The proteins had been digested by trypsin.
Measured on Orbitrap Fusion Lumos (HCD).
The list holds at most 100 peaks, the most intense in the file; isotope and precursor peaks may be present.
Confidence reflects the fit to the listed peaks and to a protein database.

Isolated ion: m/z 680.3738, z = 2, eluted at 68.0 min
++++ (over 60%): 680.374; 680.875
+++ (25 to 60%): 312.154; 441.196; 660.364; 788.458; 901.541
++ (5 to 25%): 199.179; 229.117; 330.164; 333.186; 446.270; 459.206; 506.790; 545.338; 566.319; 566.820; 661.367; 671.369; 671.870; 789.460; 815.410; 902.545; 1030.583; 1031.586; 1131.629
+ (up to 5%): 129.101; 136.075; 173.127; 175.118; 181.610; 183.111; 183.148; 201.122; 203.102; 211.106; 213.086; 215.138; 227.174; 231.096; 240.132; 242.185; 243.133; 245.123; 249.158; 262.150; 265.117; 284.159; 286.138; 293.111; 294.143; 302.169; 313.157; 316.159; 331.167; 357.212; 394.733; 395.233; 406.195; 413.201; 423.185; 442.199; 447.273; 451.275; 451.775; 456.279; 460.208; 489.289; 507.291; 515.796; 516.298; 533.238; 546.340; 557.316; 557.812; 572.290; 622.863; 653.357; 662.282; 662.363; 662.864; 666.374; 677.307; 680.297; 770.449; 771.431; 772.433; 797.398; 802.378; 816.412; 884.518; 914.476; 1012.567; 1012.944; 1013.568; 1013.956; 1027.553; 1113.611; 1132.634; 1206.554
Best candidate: [Formyl]-SLTEIKDVLASR
Conf.: probable
Close rivals: S[Formyl]LTEIKDVLASR [outside chance]
Elemental formula: C58H102N16O21 | Calculated monoisotopic mass: 1358.7405 Da | Error: -5.5 ppm | Explained intensity: 92% | Bond coverage: 11 of 11 | Neutral mass: 1358.733 Da
Marked peaks, assuming the first:
* 175.118 = y_1
* 262.150 = y_2
* 333.186 = y_3
* 446.270 = y_4
* 545.338 = y_5
* 660.364 = y_6
* 788.458 = y_7
* 394.733 = y_7++
* 901.541 = y_8
* 451.275 = y_8++
* 1030.583 = y_9
* 515.796 = y_9++
* 1131.629 = y_10
* 566.319 = y_10++
* 622.863 = y_11++
* 229.117 = b_2
* 330.164 = b_3
* 459.206 = b_4
* 572.290 = b_5
* 815.410 = b_7
* 914.476 = b_8
* 1027.553 = b_9
* 245.123 = y_2-NH3
* 316.159 = y_3-NH3
* 770.449 = y_7-H2O
* 771.431 = y_7-NH3
* 884.518 = y_8-NH3
* 1012.567 = y_9-H2O
* 506.790 = y_9-H2O++
* 1113.611 = y_10-H2O
* 557.316 = y_10-H2O++
* 211.106 = b_2-H2O
* 312.154 = b_3-H2O
* 441.196 = b_4-H2O
* 797.398 = b_7-H2O
* 201.122 = a_2
* 302.169 = a_3
* 671.369 = prec-H2O++
* 680.374 = prec++
* 203.102 = TE-CO internal
* 213.086 = TE-H2O internal
* 215.138 = LT internal
* 231.096 = TE internal
* 242.185 = IK internal
* 243.133 = EI internal
* 357.212 = IKD internal
* 456.279 = IKDV internal
* 313.157 = b_3-H2O isotope
* 331.167 = b_3 isotope
* 395.233 = y_7++ isotope
* 442.199 = b_4-H2O isotope
* 447.273 = y_4 isotope
* 451.775 = y_8++ isotope
* 460.208 = b_4 isotope
* 507.291 = y_9-H2O++ isotope
* 516.298 = y_9++ isotope
* 546.340 = y_5 isotope
* 566.820 = y_10++ isotope
* 661.367 = y_6 isotope
* 671.870 = prec-H2O++ isotope
* 680.875 = prec++ isotope
* 772.433 = y_7-NH3 isotope
* 789.460 = y_7 isotope
* 816.412 = b_7 isotope
* 902.545 = y_8 isotope
* 1013.568 = y_9-H2O isotope
* 1031.586 = y_9 isotope
* 1132.634 = y_10 isotope